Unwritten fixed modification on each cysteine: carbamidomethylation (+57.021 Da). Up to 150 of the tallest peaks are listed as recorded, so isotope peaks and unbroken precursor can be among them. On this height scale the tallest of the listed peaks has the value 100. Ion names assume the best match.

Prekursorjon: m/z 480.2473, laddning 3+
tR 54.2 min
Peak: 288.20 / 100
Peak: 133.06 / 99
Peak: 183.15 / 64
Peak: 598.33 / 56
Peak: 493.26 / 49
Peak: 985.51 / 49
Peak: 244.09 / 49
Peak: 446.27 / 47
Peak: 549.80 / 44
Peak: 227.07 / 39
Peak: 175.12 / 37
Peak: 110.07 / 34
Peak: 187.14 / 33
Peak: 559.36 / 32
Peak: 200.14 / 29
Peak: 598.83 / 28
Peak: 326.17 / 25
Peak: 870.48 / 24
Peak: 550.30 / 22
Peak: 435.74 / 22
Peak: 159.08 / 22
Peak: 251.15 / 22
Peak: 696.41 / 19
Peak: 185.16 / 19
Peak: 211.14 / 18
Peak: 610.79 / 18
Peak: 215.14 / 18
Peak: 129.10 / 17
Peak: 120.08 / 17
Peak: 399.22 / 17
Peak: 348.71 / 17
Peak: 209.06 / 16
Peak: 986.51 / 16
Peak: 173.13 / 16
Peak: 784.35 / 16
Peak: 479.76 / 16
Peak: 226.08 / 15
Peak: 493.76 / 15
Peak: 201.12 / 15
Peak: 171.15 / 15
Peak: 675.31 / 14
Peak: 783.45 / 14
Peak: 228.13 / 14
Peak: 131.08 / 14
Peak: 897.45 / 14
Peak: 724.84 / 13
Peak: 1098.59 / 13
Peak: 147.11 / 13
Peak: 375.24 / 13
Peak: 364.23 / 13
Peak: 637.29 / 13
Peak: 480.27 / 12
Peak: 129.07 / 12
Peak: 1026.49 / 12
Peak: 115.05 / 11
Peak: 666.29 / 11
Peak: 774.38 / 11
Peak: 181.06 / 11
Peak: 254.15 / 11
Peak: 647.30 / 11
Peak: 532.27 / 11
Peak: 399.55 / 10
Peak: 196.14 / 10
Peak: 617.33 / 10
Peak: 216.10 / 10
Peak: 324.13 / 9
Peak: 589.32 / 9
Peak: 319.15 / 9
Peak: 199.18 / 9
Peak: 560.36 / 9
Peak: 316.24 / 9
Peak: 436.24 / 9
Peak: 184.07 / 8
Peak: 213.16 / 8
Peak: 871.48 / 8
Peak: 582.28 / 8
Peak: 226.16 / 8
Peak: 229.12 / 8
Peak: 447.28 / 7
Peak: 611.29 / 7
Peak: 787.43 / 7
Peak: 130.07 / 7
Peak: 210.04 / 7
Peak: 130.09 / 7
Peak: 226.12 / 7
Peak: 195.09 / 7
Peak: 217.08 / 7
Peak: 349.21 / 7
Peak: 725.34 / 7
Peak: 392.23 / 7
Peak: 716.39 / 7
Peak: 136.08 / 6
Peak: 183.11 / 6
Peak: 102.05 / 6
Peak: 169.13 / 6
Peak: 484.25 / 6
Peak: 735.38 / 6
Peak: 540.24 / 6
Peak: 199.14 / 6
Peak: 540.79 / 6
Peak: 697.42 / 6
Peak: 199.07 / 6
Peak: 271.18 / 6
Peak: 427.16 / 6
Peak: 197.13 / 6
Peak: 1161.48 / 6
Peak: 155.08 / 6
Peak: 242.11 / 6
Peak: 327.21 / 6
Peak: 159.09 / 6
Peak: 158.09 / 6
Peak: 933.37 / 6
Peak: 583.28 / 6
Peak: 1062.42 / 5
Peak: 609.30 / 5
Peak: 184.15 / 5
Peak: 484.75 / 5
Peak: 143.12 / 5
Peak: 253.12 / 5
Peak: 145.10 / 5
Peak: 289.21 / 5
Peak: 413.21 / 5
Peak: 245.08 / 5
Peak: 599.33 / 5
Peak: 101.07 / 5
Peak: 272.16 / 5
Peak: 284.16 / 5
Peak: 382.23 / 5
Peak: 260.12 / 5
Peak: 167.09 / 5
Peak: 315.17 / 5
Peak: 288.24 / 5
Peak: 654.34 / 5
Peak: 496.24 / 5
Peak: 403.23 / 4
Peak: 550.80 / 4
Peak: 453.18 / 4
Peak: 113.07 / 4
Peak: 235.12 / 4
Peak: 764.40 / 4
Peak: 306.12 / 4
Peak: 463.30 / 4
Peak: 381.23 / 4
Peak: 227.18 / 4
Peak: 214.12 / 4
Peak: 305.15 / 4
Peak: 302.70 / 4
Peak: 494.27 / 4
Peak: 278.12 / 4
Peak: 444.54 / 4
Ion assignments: 101.07 imm. Q, 110.07 imm. H, 158.09 y1-NH3+, 173.13 internal-SI-CO, 175.12 y1+, 183.11 internal-SI-H2O, 183.15 internal-PL-CO, 184.15 internal-PL-CO iso1, 201.12 internal-SI, 211.14 internal-PL, 216.10 a2+, 226.08 b2-H2O+, 226.12 internal-QP, 227.07 b2-NH3+, 229.12 internal-LD, 244.09 b2+, 251.15 internal-HI, 254.15 internal-IAS-H2O, 271.18 y2-NH3+, 272.16 internal-IAS, 288.20 y2+, 289.21 y2+ iso1, 326.17 internal-PLD, 348.71 y6++, 349.21 y6++ iso1, 375.24 y3+, 392.23 y7++, 399.22 y11+++, 399.55 y11+++ iso1, 413.21 internal-PLDS, 427.16 internal-DSSH, 435.74 y8++, 436.24 y8++ iso1, 446.27 y4+, 447.28 y4+ iso1, 484.25 y9-H2O++, 484.75 y9-H2O++ iso1, 493.26 y9++, 493.76 y9++ iso1, 494.27 y9++ iso2, 540.79 y10-H2O++, 549.80 y10++, 550.30 y10++ iso1, 550.80 y10++ iso2, 559.36 y5+, 560.36 y5+ iso1, 589.32 y11-H2O++, 598.33 y11++, 598.83 y11++ iso1, 599.33 y11++ iso2, 637.29 internal-PLDSSH, 696.41 y6+, 697.42 y6+ iso1, 783.45 y7+, 870.48 y8+, 871.48 y8+ iso1, 985.51 y9+, 986.51 y9+ iso1, 1098.59 y10+
Candidates, best first:
1. DQPLDSSHIASIR (99%)
Modified residues: none
Calculated monoisotopic mass: 1437.7212 Da
Cleavages seen: 11 of 12
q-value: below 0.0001
Protein: 5-oxoprolinase (OPLAH, O14841)
Position in protein: 66-78
Residues the ladder does not order: D1-Q2
Further peaks fit a co-eluting peptide: TGTIVVEGHELHDEDIR [z=4] - 159.08 b2+, 260.12 b3+, 403.23 y3+, 532.27 y4+, 647.30 y5+, 897.45 y7+, 1026.49 y8+

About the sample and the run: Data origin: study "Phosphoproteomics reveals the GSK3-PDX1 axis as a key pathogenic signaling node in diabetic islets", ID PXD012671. Organisms in this study: Homo sapiens and Mus musculus. The sample: material: pancreatic islets. Proteolysis: trypsin. Instrument = Q Exactive; fragmentation = HCD.